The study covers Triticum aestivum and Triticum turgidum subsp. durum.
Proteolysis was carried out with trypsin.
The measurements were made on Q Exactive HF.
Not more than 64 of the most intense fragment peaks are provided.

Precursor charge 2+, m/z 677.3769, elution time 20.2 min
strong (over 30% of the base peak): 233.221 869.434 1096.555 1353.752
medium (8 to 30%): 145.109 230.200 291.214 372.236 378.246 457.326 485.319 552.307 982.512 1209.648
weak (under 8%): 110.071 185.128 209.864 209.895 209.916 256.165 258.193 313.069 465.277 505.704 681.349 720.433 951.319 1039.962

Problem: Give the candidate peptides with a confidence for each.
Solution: (+144.10)-INISTESSSK(+144.10) (99%)

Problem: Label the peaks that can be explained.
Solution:
ion	m/z
y7	869.43
y9	1096.56
tag ion	145.11
b2	372.24
y1	291.21
b3	485.32
y2	378.25
y4	552.31
y8	982.51
a1	230.20
a3	457.33
y5	681.35
b1	258.19
y3	465.28

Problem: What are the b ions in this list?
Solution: b1, b2 and b3.

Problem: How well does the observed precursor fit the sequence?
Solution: Using the theoretical m/z of 677.3768, one obtains an error of +0.1 ppm.

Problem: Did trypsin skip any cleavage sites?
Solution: There are none.